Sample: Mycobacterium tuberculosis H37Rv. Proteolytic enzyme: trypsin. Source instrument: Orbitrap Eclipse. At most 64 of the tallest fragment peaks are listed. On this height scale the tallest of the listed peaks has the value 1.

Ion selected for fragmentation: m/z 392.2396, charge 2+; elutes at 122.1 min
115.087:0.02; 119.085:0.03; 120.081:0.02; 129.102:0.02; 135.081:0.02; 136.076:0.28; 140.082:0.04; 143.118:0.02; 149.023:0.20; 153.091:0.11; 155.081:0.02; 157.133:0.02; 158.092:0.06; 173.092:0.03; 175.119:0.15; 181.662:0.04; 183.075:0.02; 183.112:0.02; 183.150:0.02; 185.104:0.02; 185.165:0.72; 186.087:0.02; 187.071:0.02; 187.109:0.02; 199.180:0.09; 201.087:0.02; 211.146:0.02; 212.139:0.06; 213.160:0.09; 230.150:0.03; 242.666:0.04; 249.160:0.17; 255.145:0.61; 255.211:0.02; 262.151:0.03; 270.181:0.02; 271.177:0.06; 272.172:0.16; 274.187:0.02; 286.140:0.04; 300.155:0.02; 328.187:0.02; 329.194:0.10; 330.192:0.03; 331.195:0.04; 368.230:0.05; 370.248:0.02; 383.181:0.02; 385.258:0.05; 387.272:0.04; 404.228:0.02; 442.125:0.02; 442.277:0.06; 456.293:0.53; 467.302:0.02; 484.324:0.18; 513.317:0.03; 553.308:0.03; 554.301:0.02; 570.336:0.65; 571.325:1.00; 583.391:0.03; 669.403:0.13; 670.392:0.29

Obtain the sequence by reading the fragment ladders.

Neutral precursor mass: 782.465 Da, from m/z 392.2396 at charge 2+.

From a start of water plus a proton (19.018), the y ions read from the C-terminal end:
y1 175.119: +156.101 = R
y2 272.172: +97.053 = P
y3 385.258: +113.086 = L/I
y4 456.293: +71.035 = A
y5 571.325: +115.032 = D
y6 670.392: +99.067 = V
Final y -> MH+: 113.08 = L/I

Stepping through the b ions from the N-terminus, beginning from a proton (1.007):
b2 213.160: +212.153 = possibly L/I + V
b3 328.187: +115.027 = D

Record: peptide IVDALPR, matched; mass 782.465 Da, calculated. The steps do not tell L from I, so the letters chosen there are not shown by the ladders.

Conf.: 95%
Assigned peaks: {"y1-NH3+": 158.092, "y1+": 175.119, "int LP-CO": 183.150, "a2+": 185.165, "int DA": 187.071, "int LP": 211.146, "b2+": 213.160, "y2-NH3+": 255.145, "y2+": 272.172, "int VDA": 286.140, "int DAL": 300.155, "b3+": 328.187, "y3-NH3+": 368.230, "y3+": 385.258, "y4+": 456.293, "y5-H2O+": 553.308, "y5+": 571.325, "y6+": 670.392}
Further peaks fit a co-eluting peptide: IVGAGLPR, charge 2, m/z 391.75; its peaks: b3+ 270.181, y4+ 442.277, y5+ 513.317, y6+ 570.336, y7+ 669.403